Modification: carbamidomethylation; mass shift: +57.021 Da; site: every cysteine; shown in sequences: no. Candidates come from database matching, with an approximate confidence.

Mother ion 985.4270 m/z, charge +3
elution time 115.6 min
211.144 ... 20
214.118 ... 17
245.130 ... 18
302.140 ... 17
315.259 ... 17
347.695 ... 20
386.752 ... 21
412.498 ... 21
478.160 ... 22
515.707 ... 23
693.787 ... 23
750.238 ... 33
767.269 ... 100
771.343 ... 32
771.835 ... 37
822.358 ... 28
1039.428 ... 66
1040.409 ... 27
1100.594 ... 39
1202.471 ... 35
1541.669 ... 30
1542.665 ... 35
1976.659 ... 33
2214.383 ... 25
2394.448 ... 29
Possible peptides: {"CDYDNVPTTVFTPLEYGCCGLSEEK": "60%"}
Assignments: 211.144 = int PL, 214.118 = int NV, 750.238 = b6-NH3, 767.269 = b6, 771.343 = y13^2+, 822.358 = y7, 1039.428 = y9, 1202.471 = y10, 1541.669 = y13, 1542.665 = y13 isotope

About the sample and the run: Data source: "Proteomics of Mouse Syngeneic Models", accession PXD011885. The sample originates from Mus musculus. Sample details: strain: A20; tumor type: B cell lymphoma; extract: membrane-enriched fraction. Proteins were subjected to digestion with trypsin. Note that the data were acquired on Q Exactive with HCD fragmentation.